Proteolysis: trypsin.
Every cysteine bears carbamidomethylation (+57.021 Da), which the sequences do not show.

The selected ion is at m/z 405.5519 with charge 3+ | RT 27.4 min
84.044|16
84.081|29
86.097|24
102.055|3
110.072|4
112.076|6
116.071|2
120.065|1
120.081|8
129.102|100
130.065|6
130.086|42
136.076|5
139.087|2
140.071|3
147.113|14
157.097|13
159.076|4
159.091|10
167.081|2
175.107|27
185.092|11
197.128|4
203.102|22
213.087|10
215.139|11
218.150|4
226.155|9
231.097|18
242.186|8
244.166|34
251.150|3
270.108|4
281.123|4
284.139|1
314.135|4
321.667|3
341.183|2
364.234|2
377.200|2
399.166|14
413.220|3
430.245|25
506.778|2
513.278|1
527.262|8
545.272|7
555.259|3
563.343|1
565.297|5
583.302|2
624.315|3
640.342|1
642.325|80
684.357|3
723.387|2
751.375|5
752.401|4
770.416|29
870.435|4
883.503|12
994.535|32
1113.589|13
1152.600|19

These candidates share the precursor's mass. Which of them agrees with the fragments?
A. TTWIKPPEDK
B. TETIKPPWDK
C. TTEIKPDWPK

The answer is TTEIKPDWPK, option C.

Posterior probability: 99%
Peak assignments: 84.04 imm E-H2O, 84.08 imm K-NH3, 86.10 imm L/I, 102.06 imm E, 129.10 y1-H2O, 130.09 y1-NH3, 147.11 y1, 159.09 imm W, 175.11 a2, 185.09 b2-H2O, 203.10 b2, 213.09 internal-PD, 226.16 y2-H2O, 231.10 internal-TE, 242.19 internal-IK, 244.17 y2, 284.14 internal-WP, 314.14 b3-H2O, 321.67 y5^2, 341.18 internal-KPD, 377.20 y6-NH3^2, 399.17 internal-PDW, 413.22 y3-NH3, 430.25 y3, 506.78 y8^2, 527.26 y4-H2O, 545.27 y4, 624.32 y5-H2O, 642.33 y5, 770.42 y6, 883.50 y7, 994.54 y8-H2O, 1113.59 y9